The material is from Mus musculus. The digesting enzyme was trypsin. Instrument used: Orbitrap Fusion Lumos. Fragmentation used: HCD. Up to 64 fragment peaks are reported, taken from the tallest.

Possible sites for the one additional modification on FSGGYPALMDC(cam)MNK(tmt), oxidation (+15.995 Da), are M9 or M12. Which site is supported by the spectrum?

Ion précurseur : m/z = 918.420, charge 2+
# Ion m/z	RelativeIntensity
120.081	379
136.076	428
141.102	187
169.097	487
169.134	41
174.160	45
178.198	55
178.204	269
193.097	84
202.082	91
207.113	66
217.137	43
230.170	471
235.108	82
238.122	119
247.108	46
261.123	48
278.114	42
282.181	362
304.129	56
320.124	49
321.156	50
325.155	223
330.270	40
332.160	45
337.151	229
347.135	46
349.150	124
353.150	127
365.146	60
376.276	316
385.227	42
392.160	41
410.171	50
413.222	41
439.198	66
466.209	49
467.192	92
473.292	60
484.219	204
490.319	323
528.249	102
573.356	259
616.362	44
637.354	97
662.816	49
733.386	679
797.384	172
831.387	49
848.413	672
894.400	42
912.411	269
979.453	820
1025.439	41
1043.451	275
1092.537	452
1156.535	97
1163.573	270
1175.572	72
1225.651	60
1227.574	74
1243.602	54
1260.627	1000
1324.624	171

The residue carrying it is M12: FSGGYPALMDC(cam)M(ox)NK(tmt). When tested against y3 at 637.354, y4 at 797.384 and y5 at 912.411, the placement at M12 holds and the placement at M9 does not.

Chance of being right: 99%
Fragment assignments: 120.08 immonium F | 136.08 immonium Y | 202.08 SGG internal | 207.11 a2 | 230.17 intact tag | 235.11 b2 | 278.11 GGY internal | 282.18 PAL internal | 321.16 a4 | 332.16 YPA internal | 349.15 b4 | 365.15 SGGY internal | 376.28 y1 | 413.22 PALM internal | 473.29 y2-NH3 | 490.32 y2 | 528.25 PALMD internal | 573.36 y3-CH4SO | 637.35 y3 | 662.82 y9^2 | 733.39 y4-CH4SO | 797.38 y4 | 848.41 y5-CH4SO | 894.40 y5-H2O | 912.41 y5 | 979.45 y6-CH4SO | 1025.44 y6-H2O | 1043.45 y6 | 1092.54 y7-CH4SO | 1156.54 y7 | 1163.57 y8-CH4SO | 1227.57 y8 | 1260.63 y9-CH4SO | 1324.62 y9